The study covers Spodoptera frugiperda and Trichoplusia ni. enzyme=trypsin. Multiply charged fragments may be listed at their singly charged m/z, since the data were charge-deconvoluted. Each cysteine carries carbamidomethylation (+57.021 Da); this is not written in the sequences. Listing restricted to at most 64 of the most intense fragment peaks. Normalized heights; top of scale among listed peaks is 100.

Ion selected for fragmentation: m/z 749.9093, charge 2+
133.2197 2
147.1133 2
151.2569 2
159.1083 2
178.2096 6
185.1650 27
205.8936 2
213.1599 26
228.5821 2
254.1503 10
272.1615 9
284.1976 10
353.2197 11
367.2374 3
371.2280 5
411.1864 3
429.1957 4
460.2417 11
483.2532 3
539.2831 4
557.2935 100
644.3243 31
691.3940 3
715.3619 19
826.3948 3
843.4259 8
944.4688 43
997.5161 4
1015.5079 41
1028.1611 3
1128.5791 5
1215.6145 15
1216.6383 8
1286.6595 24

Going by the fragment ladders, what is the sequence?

Neutral precursor mass: 1497.804 Da, from m/z 749.9093 at charge 2+.

In the y series, reading runs from the C-terminus and begins at water plus a proton (19.018):
y1 147.1133: +128.0955 = K
y? 460.2417: +313.1284 = a gap, not read here
y? 557.2935: +97.0518 = P
y? 644.3243: +87.0308 = S
y? 715.3619: +71.0376 = A
y? 843.4259: +128.0640 = Q
y? 944.4688: +101.0429 = T
y? 1015.5079: +71.0391 = A
y? 1128.5791: +113.0712 = L/I
y? 1215.6145: +87.0354 = S
y? 1286.6595: +71.0450 = A
From the last y ion up to MH+: 212.15 = a gap that could be L/I + V

Stepping through the b ions from the N-terminus, beginning from a proton (1.007):
b2 213.1599: +212.1526 = a gap that could be L/I + V
b3 284.1976: +71.0377 = A
b4 371.2280: +87.0304 = S

From these steps alone: <212.1526>ASLATQASP<313.1284>K. L = Leu or Ile.

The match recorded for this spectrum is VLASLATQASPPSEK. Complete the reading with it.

The gap of 212.1526 is VL, calculated 212.152.
The gap of 313.1284 is PSE, calculated 313.127.
The peptide's calculated mass is 1497.804 Da.

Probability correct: 0.99
What each peak is: 147.1133 is y1; 460.2417 is y4; 557.2935 is y5; 644.3243 is y6; 715.3619 is y7; 843.4259 is y8; 944.4688 is y9; 1015.5079 is y10; 1128.5791 is y11; 1215.6145 is y12; 1286.6595 is y13; 213.1599 is b2; 284.1976 is b3; 371.2280 is b4; 539.2831 is y5-H2O; 826.3948 is y8-NH3; 353.2197 is b4-H2O; 185.1650 is a2; 254.1503 is internal-LAS-H2O; 272.1615 is internal-LAS; 411.1864 is internal-PPSE